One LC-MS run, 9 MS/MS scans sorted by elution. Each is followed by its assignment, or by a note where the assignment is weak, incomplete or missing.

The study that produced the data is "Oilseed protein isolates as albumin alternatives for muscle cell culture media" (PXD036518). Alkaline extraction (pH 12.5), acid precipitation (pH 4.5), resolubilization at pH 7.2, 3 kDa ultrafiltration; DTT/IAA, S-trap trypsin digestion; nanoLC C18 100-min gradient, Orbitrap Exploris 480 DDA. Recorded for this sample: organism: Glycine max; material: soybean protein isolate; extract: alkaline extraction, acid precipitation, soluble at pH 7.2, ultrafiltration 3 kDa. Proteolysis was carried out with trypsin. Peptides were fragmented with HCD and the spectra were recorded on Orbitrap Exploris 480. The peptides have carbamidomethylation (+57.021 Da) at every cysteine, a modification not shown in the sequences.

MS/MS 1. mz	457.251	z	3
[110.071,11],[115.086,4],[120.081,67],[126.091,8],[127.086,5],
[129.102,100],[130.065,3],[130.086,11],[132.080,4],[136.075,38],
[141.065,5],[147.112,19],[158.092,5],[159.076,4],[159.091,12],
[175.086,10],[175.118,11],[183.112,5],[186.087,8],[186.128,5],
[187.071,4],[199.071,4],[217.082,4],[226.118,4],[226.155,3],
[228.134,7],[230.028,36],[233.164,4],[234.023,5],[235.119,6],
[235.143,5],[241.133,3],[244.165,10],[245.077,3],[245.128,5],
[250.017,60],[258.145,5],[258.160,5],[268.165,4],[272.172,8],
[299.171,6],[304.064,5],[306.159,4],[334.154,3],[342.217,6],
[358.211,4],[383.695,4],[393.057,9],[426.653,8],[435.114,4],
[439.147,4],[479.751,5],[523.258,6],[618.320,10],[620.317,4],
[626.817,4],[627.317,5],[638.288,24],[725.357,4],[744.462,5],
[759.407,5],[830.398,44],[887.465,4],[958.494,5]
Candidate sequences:
  LNALKPDNRIES, more likely than not, 65%
  none of these, less likely, 35%
Matched peaks:
[110.071,11] = unassigned,[115.086,4] = unassigned,[120.081,67] = unassigned,[126.091,8] = unassigned,[127.086,5] = unassigned,
[129.102,100] = unassigned,[130.065,3] = unassigned,[130.086,11] = unassigned,[132.080,4] = unassigned,[136.075,38] = unassigned,
[141.065,5] = unassigned,[147.112,19] = unassigned,[158.092,5] = unassigned,[159.076,4] = unassigned,[159.091,12] = unassigned,
[175.086,10] = unassigned,[175.118,11] = unassigned,[183.112,5] = unassigned,[186.087,8] = unassigned,[186.128,5] = unassigned,
[187.071,4] = unassigned,[199.071,4] = unassigned,[217.082,4] = y2-H2O+,[226.118,4] = unassigned,[226.155,3] = unassigned,
[228.134,7] = b2+,[230.028,36] = unassigned,[233.164,4] = unassigned,[234.023,5] = unassigned,[235.119,6] = unassigned,
[235.143,5] = unassigned,[241.133,3] = unassigned,[244.165,10] = unassigned,[245.077,3] = unassigned,[245.128,5] = unassigned,
[250.017,60] = unassigned,[258.145,5] = unassigned,[258.160,5] = unassigned,[268.165,4] = unassigned,[272.172,8] = unassigned,
[299.171,6] = b3+,[304.064,5] = unassigned,[306.159,4] = unassigned,[334.154,3] = unassigned,[342.217,6] = unassigned,
[358.211,4] = unassigned,[383.695,4] = unassigned,[393.057,9] = unassigned,[426.653,8] = unassigned,[435.114,4] = unassigned,
[439.147,4] = unassigned,[479.751,5] = y8++,[523.258,6] = unassigned,[618.320,10] = y5+,[620.317,4] = y11-NH3++,
[626.817,4] = unassigned,[627.317,5] = unassigned,[638.288,24] = unassigned,[725.357,4] = unassigned,[744.462,5] = unassigned,
[759.407,5] = unassigned,[830.398,44] = y7+,[887.465,4] = unassigned,[958.494,5] = y8+

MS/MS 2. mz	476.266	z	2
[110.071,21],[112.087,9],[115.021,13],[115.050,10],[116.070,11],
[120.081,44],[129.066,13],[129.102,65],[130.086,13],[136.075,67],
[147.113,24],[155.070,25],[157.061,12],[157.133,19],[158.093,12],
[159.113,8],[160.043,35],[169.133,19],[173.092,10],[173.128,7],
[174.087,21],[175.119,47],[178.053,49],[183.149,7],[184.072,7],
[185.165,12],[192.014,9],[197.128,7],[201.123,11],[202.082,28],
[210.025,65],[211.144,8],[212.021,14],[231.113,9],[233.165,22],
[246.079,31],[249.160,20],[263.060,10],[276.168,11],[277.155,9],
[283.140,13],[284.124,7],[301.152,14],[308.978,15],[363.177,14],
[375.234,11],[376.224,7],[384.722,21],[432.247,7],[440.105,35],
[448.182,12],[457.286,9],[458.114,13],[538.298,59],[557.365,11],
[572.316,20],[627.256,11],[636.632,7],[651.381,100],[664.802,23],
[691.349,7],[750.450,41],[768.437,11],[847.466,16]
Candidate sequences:
  NSVIYVTR, almost certain, 99%
Matched peaks:
[110.071,21] = unassigned,[112.087,9] = immonium R-NH3,[115.021,13] = unassigned,[115.050,10] = unassigned,[116.070,11] = unassigned,
[120.081,44] = unassigned,[129.066,13] = unassigned,[129.102,65] = unassigned,[130.086,13] = unassigned,[136.075,67] = immonium Y,
[147.113,24] = unassigned,[155.070,25] = unassigned,[157.061,12] = unassigned,[157.133,19] = unassigned,[158.093,12] = y1-NH3+,
[159.113,8] = unassigned,[160.043,35] = unassigned,[169.133,19] = unassigned,[173.092,10] = unassigned,[173.128,7] = unassigned,
[174.087,21] = a2+,[175.119,47] = y1+,[178.053,49] = unassigned,[183.149,7] = unassigned,[184.072,7] = b2-H2O+,
[185.165,12] = unassigned,[192.014,9] = unassigned,[197.128,7] = unassigned,[201.123,11] = unassigned,[202.082,28] = b2+,
[210.025,65] = unassigned,[211.144,8] = unassigned,[212.021,14] = unassigned,[231.113,9] = unassigned,[233.165,22] = unassigned,
[246.079,31] = unassigned,[249.160,20] = unassigned,[263.060,10] = unassigned,[276.168,11] = y2+,[277.155,9] = unassigned,
[283.140,13] = b3-H2O+,[284.124,7] = b3-NH3+,[301.152,14] = b3+,[308.978,15] = unassigned,[363.177,14] = unassigned,
[375.234,11] = y3+,[376.224,7] = VIY internal,[384.722,21] = unassigned,[432.247,7] = unassigned,[440.105,35] = unassigned,
[448.182,12] = unassigned,[457.286,9] = unassigned,[458.114,13] = unassigned,[538.298,59] = y4+,[557.365,11] = unassigned,
[572.316,20] = unassigned,[627.256,11] = unassigned,[636.632,7] = unassigned,[651.381,100] = y5+,[664.802,23] = unassigned,
[691.349,7] = unassigned,[750.450,41] = y6+,[768.437,11] = unassigned,[847.466,16] = unassigned

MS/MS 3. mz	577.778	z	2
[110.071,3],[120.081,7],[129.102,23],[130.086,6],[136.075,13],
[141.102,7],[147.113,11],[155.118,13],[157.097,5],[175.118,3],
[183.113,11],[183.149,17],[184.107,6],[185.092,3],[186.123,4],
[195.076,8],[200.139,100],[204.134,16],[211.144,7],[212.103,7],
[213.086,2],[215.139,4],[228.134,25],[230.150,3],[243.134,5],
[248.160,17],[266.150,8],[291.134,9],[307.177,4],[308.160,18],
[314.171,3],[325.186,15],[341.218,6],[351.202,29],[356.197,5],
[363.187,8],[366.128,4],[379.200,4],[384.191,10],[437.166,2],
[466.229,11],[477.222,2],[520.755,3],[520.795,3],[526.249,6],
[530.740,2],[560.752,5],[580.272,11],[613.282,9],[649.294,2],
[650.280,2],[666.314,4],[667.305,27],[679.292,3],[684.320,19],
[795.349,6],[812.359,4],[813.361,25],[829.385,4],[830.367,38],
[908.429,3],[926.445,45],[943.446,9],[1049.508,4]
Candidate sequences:
  NPIYSNN(deam)FGK, almost certain, 98%
Matched peaks:
[110.071,3] = unassigned,[120.081,7] = immonium F,[129.102,23] = y1-H2O+,[130.086,6] = y1-NH3+,[136.075,13] = immonium Y,
[141.102,7] = unassigned,[147.113,11] = y1+,[155.118,13] = unassigned,[157.097,5] = unassigned,[175.118,3] = unassigned,
[183.113,11] = unassigned,[183.149,17] = unassigned,[184.107,6] = a2+,[185.092,3] = unassigned,[186.123,4] = y2-H2O+,
[195.076,8] = b2-NH3+,[200.139,100] = unassigned,[204.134,16] = y2+,[211.144,7] = unassigned,[212.103,7] = b2+,
[213.086,2] = unassigned,[215.139,4] = unassigned,[228.134,25] = unassigned,[230.150,3] = unassigned,[243.134,5] = unassigned,
[248.160,17] = unassigned,[266.150,8] = unassigned,[291.134,9] = unassigned,[307.177,4] = b3-H2O+,[308.160,18] = b3-NH3+,
[314.171,3] = unassigned,[325.186,15] = b3+,[341.218,6] = unassigned,[351.202,29] = y3+,[356.197,5] = unassigned,
[363.187,8] = unassigned,[366.128,4] = unassigned,[379.200,4] = unassigned,[384.191,10] = unassigned,[437.166,2] = unassigned,
[466.229,11] = y4+,[477.222,2] = unassigned,[520.755,3] = y9++,[520.795,3] = unassigned,[526.249,6] = unassigned,
[530.740,2] = unassigned,[560.752,5] = unassigned,[580.272,11] = y5+,[613.282,9] = unassigned,[649.294,2] = y6-H2O+,
[650.280,2] = y6-NH3+,[666.314,4] = unassigned,[667.305,27] = y6+,[679.292,3] = unassigned,[684.320,19] = unassigned,
[795.349,6] = unassigned,[812.359,4] = y7-H2O+,[813.361,25] = unassigned,[829.385,4] = unassigned,[830.367,38] = y7+,
[908.429,3] = unassigned,[926.445,45] = unassigned,[943.446,9] = y8+,[1049.508,4] = unassigned

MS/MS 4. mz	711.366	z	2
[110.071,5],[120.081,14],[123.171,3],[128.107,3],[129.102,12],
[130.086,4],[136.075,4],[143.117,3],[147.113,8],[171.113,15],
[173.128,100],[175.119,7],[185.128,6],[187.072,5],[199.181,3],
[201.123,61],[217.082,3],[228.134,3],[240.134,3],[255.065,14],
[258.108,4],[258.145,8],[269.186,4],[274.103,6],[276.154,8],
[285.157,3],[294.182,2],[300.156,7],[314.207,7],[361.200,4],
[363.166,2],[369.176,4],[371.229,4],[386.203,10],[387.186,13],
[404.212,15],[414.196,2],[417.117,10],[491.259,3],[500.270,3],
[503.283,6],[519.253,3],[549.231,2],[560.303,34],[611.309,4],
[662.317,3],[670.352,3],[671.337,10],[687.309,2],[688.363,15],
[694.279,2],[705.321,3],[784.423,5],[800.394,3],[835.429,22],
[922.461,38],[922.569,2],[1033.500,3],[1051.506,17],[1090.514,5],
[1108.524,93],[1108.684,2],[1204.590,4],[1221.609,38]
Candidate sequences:
  SIIGESFQGVQEK, almost certain, 99%
Matched peaks:
[110.071,5] = unassigned,[120.081,14] = immonium F,[123.171,3] = unassigned,[128.107,3] = unassigned,[129.102,12] = y1-H2O+,
[130.086,4] = y1-NH3+,[136.075,4] = unassigned,[143.117,3] = IG-CO internal,[147.113,8] = y1+,[171.113,15] = IG internal,
[173.128,100] = a2+,[175.119,7] = unassigned,[185.128,6] = unassigned,[187.072,5] = GE internal,[199.181,3] = unassigned,
[201.123,61] = b2+,[217.082,3] = ES internal,[228.134,3] = VQ internal,[240.134,3] = unassigned,[255.065,14] = unassigned,
[258.108,4] = QE internal,[258.145,8] = y2-H2O+,[269.186,4] = unassigned,[274.103,6] = GES internal,[276.154,8] = y2+,
[285.157,3] = QGV internal,[294.182,2] = unassigned,[300.156,7] = IGE internal,[314.207,7] = b3+,[361.200,4] = unassigned,
[363.166,2] = SFQ internal,[369.176,4] = unassigned,[371.229,4] = b4+,[386.203,10] = y3-H2O+,[387.186,13] = y3-NH3+,
[404.212,15] = y3+,[414.196,2] = GVQE internal,[417.117,10] = unassigned,[491.259,3] = unassigned,[500.270,3] = b5+,
[503.283,6] = y4+,[519.253,3] = unassigned,[549.231,2] = unassigned,[560.303,34] = y5+,[611.309,4] = y11++,
[662.317,3] = unassigned,[670.352,3] = y6-H2O+,[671.337,10] = y6-NH3+,[687.309,2] = unassigned,[688.363,15] = y6+,
[694.279,2] = unassigned,[705.321,3] = unassigned,[784.423,5] = unassigned,[800.394,3] = unassigned,[835.429,22] = y7+,
[922.461,38] = y8+,[922.569,2] = unassigned,[1033.500,3] = y9-H2O+,[1051.506,17] = y9+,[1090.514,5] = y10-H2O+,
[1108.524,93] = y10+,[1108.684,2] = unassigned,[1204.590,4] = y11-NH3+,[1221.609,38] = y11+

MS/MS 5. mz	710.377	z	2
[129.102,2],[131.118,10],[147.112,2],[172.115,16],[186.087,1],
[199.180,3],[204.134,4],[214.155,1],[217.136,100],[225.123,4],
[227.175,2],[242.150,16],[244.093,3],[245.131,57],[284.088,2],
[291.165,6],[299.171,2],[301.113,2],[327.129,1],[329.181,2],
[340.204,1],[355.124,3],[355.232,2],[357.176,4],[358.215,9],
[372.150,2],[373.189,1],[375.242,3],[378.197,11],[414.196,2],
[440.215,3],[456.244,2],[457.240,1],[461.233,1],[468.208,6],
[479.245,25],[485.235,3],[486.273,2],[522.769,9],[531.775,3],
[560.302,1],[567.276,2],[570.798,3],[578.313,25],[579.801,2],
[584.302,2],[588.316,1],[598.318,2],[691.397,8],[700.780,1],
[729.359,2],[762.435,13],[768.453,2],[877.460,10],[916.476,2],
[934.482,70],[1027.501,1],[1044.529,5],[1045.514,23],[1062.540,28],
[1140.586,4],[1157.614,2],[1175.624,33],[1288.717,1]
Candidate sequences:
  MILQGDAIVTSSGK, almost certain, 99%
Matched peaks:
[129.102,2] = y1-H2O+,[131.118,10] = unassigned,[147.112,2] = y1+,[172.115,16] = unassigned,[186.087,1] = QG internal,
[199.180,3] = IL-CO internal,[204.134,4] = y2+,[214.155,1] = LQ-CO internal,[217.136,100] = a2+,[225.123,4] = unassigned,
[227.175,2] = IL internal,[242.150,16] = LQ internal,[244.093,3] = GDA internal,[245.131,57] = b2+,[284.088,2] = unassigned,
[291.165,6] = y3+,[299.171,2] = LQG internal,[301.113,2] = QGD internal,[327.129,1] = unassigned,[329.181,2] = unassigned,
[340.204,1] = b3-H2O+,[355.124,3] = unassigned,[355.232,2] = ILQ internal,[357.176,4] = GDAI internal,[358.215,9] = b3+,
[372.150,2] = QGDA internal,[373.189,1] = unassigned,[375.242,3] = unassigned,[378.197,11] = y4+,[414.196,2] = LQGD internal,
[440.215,3] = unassigned,[456.244,2] = unassigned,[457.240,1] = unassigned,[461.233,1] = y5-H2O+,[468.208,6] = unassigned,
[479.245,25] = y5+,[485.235,3] = unassigned,[486.273,2] = b4+,[522.769,9] = y11-H2O++,[531.775,3] = y11++,
[560.302,1] = y6-H2O+,[567.276,2] = unassigned,[570.798,3] = unassigned,[578.313,25] = y6+,[579.801,2] = y12-NH3++,
[584.302,2] = unassigned,[588.316,1] = y12++,[598.318,2] = unassigned,[691.397,8] = y7+,[700.780,1] = unassigned,
[729.359,2] = b7+,[762.435,13] = y8+,[768.453,2] = unassigned,[877.460,10] = y9+,[916.476,2] = y10-H2O+,
[934.482,70] = y10+,[1027.501,1] = unassigned,[1044.529,5] = y11-H2O+,[1045.514,23] = y11-NH3+,[1062.540,28] = y11+,
[1140.586,4] = unassigned,[1157.614,2] = y12-H2O+,[1175.624,33] = y12+,[1288.717,1] = y13+

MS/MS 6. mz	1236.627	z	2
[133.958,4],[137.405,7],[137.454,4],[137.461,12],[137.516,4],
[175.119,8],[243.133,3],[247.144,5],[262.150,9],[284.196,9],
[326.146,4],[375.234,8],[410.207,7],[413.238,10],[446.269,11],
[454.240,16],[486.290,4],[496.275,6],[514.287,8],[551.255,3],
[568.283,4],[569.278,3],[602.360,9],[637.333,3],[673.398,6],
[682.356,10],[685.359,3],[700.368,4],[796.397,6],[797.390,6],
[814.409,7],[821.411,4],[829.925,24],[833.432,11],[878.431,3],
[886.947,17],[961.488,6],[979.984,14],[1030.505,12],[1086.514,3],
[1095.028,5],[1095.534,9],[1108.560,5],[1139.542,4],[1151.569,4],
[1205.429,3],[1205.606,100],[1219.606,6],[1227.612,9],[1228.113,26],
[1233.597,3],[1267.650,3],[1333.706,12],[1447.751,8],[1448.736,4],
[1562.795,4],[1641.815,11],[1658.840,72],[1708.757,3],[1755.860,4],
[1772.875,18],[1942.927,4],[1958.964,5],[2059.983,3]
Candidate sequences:
  GLIETWNPNNKPFQCAGVALSR, almost certain, 99%
Matched peaks:
[133.958,4] = unassigned,[137.405,7] = unassigned,[137.454,4] = unassigned,[137.461,12] = unassigned,[137.516,4] = unassigned,
[175.119,8] = y1+,[243.133,3] = IE internal,[247.144,5] = unassigned,[262.150,9] = y2+,[284.196,9] = b3+,
[326.146,4] = NPN internal,[375.234,8] = y3+,[410.207,7] = unassigned,[413.238,10] = b4+,[446.269,11] = y4+,
[454.240,16] = PNNK internal,[486.290,4] = a5+,[496.275,6] = b5-H2O+,[514.287,8] = b5+,[551.255,3] = unassigned,
[568.283,4] = unassigned,[569.278,3] = unassigned,[602.360,9] = y6+,[637.333,3] = unassigned,[673.398,6] = y7+,
[682.356,10] = b6-H2O+,[685.359,3] = unassigned,[700.368,4] = b6+,[796.397,6] = b7-H2O+,[797.390,6] = b7-NH3+,
[814.409,7] = b7+,[821.411,4] = y15-NH3++,[829.925,24] = y15++,[833.432,11] = y8+,[878.431,3] = y16-NH3++,
[886.947,17] = y16++,[961.488,6] = y9+,[979.984,14] = y17++,[1030.505,12] = y18++,[1086.514,3] = y19-NH3++,
[1095.028,5] = y19++,[1095.534,9] = y19++ M+1,[1108.560,5] = y10+,[1139.542,4] = b10+,[1151.569,4] = y20++,
[1205.429,3] = unassigned,[1205.606,100] = y11+,[1219.606,6] = unassigned,[1227.612,9] = prec-H2O++,[1228.113,26] = prec-NH3++,
[1233.597,3] = unassigned,[1267.650,3] = b11+,[1333.706,12] = y12+,[1447.751,8] = y13+,[1448.736,4] = unassigned,
[1562.795,4] = unassigned,[1641.815,11] = y15-NH3+,[1658.840,72] = y15+,[1708.757,3] = unassigned,[1755.860,4] = y16-NH3+,
[1772.875,18] = y16+,[1942.927,4] = unassigned,[1958.964,5] = y17+,[2059.983,3] = unassigned

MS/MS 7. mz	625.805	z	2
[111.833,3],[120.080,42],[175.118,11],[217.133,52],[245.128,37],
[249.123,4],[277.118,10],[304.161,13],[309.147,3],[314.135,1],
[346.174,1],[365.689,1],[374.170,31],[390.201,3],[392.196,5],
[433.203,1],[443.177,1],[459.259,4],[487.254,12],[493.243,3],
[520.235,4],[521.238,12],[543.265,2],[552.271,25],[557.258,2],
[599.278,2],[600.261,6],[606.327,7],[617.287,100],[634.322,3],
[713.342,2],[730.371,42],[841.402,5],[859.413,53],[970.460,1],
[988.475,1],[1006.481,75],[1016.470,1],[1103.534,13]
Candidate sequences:
  FPFELPSEER, almost certain, 99%
Matched peaks:
[111.833,3] = unassigned,[120.080,42] = immonium F,[175.118,11] = y1+,[217.133,52] = a2+,[245.128,37] = b2+,
[249.123,4] = FE-CO internal,[277.118,10] = FE internal,[304.161,13] = y2+,[309.147,3] = y5++,[314.135,1] = PSE internal,
[346.174,1] = unassigned,[365.689,1] = y6++,[374.170,31] = PFE internal,[390.201,3] = FEL internal,[392.196,5] = b3+,
[433.203,1] = y3+,[443.177,1] = PSEE internal,[459.259,4] = unassigned,[487.254,12] = PFEL internal,[493.243,3] = a4+,
[520.235,4] = y4+,[521.238,12] = b4+,[543.265,2] = y9-H2O++,[552.271,25] = y9++,[557.258,2] = unassigned,
[599.278,2] = y5-H2O+,[600.261,6] = y5-NH3+,[606.327,7] = a5+,[617.287,100] = y5+,[634.322,3] = b5+,
[713.342,2] = y6-NH3+,[730.371,42] = y6+,[841.402,5] = y7-H2O+,[859.413,53] = y7+,[970.460,1] = unassigned,
[988.475,1] = y8-H2O+,[1006.481,75] = y8+,[1016.470,1] = unassigned,[1103.534,13] = y9+

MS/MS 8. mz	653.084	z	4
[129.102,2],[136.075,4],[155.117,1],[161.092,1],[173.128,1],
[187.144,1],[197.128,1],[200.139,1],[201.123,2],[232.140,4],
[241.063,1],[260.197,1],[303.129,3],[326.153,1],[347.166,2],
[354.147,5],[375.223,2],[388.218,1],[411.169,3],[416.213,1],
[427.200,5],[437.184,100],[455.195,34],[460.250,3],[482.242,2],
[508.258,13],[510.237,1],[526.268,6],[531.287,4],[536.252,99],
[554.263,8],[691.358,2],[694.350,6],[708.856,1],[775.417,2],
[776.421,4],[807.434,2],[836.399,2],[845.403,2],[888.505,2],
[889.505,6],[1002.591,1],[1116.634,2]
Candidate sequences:
  KNAMFVPHYTLNAN(deam)SIIYALN(deam)GR, more likely than not, 75%
  KNAMFVPHYTLN(deam)ANSIIYALN(deam)GR, less likely, 10%
  none of these, less likely, 15%
Matched peaks (best match):
[129.102,2] = unassigned,[136.075,4] = immonium Y,[155.117,1] = unassigned,[161.092,1] = unassigned,[173.128,1] = unassigned,
[187.144,1] = unassigned,[197.128,1] = unassigned,[200.139,1] = unassigned,[201.123,2] = unassigned,[232.140,4] = y2+,
[241.063,1] = unassigned,[260.197,1] = unassigned,[303.129,3] = unassigned,[326.153,1] = unassigned,[347.166,2] = y3+,
[354.147,5] = unassigned,[375.223,2] = unassigned,[388.218,1] = unassigned,[411.169,3] = unassigned,[416.213,1] = unassigned,
[427.200,5] = unassigned,[437.184,100] = unassigned,[455.195,34] = unassigned,[460.250,3] = y4+,[482.242,2] = unassigned,
[508.258,13] = unassigned,[510.237,1] = unassigned,[526.268,6] = unassigned,[531.287,4] = y5+,[536.252,99] = b9-NH3++,
[554.263,8] = unassigned,[691.358,2] = b6+,[694.350,6] = y6+,[708.856,1] = b12++,[775.417,2] = unassigned,
[776.421,4] = unassigned,[807.434,2] = y7+,[836.399,2] = b15-H2O++,[845.403,2] = b15++,[888.505,2] = unassigned,
[889.505,6] = unassigned,[1002.591,1] = unassigned,[1116.634,2] = unassigned

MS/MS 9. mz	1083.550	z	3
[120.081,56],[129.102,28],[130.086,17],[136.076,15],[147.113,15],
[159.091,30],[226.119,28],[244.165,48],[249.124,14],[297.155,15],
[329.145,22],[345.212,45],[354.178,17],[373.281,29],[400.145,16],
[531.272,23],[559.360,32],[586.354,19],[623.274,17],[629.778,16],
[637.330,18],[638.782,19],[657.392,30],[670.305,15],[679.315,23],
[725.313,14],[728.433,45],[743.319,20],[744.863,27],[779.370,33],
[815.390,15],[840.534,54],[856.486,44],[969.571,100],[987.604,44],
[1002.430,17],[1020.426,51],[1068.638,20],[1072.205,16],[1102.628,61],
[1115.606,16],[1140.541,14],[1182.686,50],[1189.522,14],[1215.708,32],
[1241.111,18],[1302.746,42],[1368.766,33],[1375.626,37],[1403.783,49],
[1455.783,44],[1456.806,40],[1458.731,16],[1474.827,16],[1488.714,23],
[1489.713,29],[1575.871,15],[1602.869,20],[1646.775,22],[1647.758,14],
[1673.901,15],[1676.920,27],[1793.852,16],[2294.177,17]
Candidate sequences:
  EFFGPGGRDPESVLSAFSWNVLQAALQTPK, almost certain, 99%
Matched peaks:
[120.081,56] = immonium F,[129.102,28] = y1-H2O+,[130.086,17] = y1-NH3+,[136.076,15] = unassigned,[147.113,15] = y1+,
[159.091,30] = immonium W,[226.119,28] = unassigned,[244.165,48] = y2+,[249.124,14] = a2+,[297.155,15] = unassigned,
[329.145,22] = unassigned,[345.212,45] = y3+,[354.178,17] = unassigned,[373.281,29] = unassigned,[400.145,16] = unassigned,
[531.272,23] = unassigned,[559.360,32] = unassigned,[586.354,19] = y5+,[623.274,17] = unassigned,[629.778,16] = b12-H2O++,
[637.330,18] = unassigned,[638.782,19] = b12++,[657.392,30] = y6+,[670.305,15] = unassigned,[679.315,23] = b13-H2O++,
[725.313,14] = unassigned,[728.433,45] = y7+,[743.319,20] = unassigned,[744.863,27] = b14++,[779.370,33] = b15-H2O++,
[815.390,15] = b16-NH3++,[840.534,54] = unassigned,[856.486,44] = y8+,[969.571,100] = y9+,[987.604,44] = unassigned,
[1002.430,17] = unassigned,[1020.426,51] = unassigned,[1068.638,20] = y10+,[1072.205,16] = unassigned,[1102.628,61] = unassigned,
[1115.606,16] = unassigned,[1140.541,14] = b21++,[1182.686,50] = y11+,[1189.522,14] = b11+,[1215.708,32] = unassigned,
[1241.111,18] = unassigned,[1302.746,42] = unassigned,[1368.766,33] = y12+,[1375.626,37] = b13+,[1403.783,49] = unassigned,
[1455.783,44] = y13+,[1456.806,40] = unassigned,[1458.731,16] = unassigned,[1474.827,16] = unassigned,[1488.714,23] = b14+,
[1489.713,29] = b14+ M+1,[1575.871,15] = unassigned,[1602.869,20] = y14+,[1646.775,22] = b16+,[1647.758,14] = unassigned,
[1673.901,15] = y15+,[1676.920,27] = unassigned,[1793.852,16] = b17+,[2294.177,17] = unassigned